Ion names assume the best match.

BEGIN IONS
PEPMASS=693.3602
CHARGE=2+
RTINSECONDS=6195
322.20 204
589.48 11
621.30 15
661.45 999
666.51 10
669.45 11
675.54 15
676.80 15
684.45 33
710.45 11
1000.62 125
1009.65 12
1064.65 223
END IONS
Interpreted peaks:
mz,ion
322.20,y2 +FR
710.45,y5 +C(cam)ID
1009.65,y8 +LVS
589.48,b3 +(tmt)-M(ox)LV
1064.65,b7
684.45,parent-H2O^2
Suggested sequence: (tmt)-M(ox)LVSC(cam)IDFR (secure)
Mods: a TMT 6/10/11-plex tag on the N-terminus, oxidation on M1 and carbamidomethylation on C5; Formula: C57[13C]4H101N14[15N]O17S2; Calculated mass: 1384.7046 Da; Error: +0.9 ppm; Bonds covered: 4 of 8; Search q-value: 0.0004; Organism: Homo sapiens; Measured neutral mass: 1384.706 Da

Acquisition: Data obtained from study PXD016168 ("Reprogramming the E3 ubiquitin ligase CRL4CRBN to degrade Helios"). Taxon: Homo sapiens. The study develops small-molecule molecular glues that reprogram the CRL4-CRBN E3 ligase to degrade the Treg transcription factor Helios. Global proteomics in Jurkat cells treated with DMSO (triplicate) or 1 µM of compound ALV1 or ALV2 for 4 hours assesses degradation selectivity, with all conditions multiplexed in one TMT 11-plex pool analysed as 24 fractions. Experimental condition: run type: fraction series; strain: Jurkat; material: cells; health: T-cell acute lymphoblastic leukemia cell line; time: 4 hours; tmt channels: vehicle (DMSO) x3, ALV1 1 µM, ALV2 1 µM; fraction: 22. Proteins were cut into peptides with trypsin. Mass spectrometer Orbitrap Fusion Lumos, fragmentation CID. Fragment m/z values are accurate only to about 0.5.